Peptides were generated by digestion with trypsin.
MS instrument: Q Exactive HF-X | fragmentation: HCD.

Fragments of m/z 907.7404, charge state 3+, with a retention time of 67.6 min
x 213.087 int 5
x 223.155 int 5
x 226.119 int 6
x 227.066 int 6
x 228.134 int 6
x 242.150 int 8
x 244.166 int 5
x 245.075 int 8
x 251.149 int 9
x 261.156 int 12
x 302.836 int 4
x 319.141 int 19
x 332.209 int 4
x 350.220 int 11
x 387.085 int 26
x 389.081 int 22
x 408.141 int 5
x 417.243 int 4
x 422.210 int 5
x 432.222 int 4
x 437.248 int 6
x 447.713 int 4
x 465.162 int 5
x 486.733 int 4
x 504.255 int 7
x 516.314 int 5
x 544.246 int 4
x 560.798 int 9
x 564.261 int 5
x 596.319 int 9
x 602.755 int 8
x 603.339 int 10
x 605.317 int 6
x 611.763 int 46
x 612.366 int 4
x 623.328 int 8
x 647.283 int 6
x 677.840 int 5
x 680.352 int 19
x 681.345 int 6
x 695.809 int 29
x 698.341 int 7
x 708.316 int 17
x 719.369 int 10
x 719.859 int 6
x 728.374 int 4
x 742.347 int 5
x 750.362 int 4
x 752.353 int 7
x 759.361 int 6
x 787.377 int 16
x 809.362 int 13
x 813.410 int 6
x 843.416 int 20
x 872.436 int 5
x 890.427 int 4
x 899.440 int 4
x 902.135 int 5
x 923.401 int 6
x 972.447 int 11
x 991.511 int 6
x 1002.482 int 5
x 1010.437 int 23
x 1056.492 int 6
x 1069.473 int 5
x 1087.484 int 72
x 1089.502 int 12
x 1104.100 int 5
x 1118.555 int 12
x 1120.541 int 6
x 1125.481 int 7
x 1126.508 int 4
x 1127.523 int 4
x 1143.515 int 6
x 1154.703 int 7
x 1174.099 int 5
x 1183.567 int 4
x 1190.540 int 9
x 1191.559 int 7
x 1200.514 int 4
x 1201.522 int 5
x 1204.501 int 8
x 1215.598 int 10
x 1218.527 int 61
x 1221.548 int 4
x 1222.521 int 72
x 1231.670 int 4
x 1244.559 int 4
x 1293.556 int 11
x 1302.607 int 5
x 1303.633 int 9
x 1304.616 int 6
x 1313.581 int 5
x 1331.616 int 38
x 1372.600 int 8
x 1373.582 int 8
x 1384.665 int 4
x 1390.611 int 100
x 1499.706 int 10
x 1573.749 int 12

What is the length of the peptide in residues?
Residues: 25.

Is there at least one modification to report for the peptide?
Negative.

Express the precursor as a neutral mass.
The calculation (m/z − 1.00728) × 3 returns 2720.199 Da.

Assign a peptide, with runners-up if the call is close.
HIVSWGYEDMLPAPDSNTGSSSENK
P(correct): 0.99

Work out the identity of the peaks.
internal-PD (213.087); a2 (223.155); internal-ED-H2O (227.066); internal-ED (245.075); b2 (251.149); y2 (261.156); b3-H2O (332.209); b3 (350.220); internal-YED (408.141); b7++ (422.210); b4 (437.248); internal-GYED (465.162); b8++ (486.733); b9++ (544.246); y5 (564.261); y12-H2O++ (602.755); b5-H2O (605.317); y12++ (611.763); b5 (623.328); y13++ (647.283); b6 (680.352); y14++ (695.809); y7 (708.316); b13++ (750.362); y15++ (752.353); y8 (809.362); b7 (843.416); y9 (923.401); b8 (972.447); y10 (1010.437); b9-H2O (1069.473); b9 (1087.484); b10-H2O (1200.514); b10-H2O iso1 (1201.522); y12-H2O (1204.501); b10 (1218.527); y12 (1222.521); y13 (1293.556); b11 (1331.616); y14-H2O (1372.600); y14-NH3 (1373.582); y14 (1390.611); b13 (1499.706)

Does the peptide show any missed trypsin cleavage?
Zero.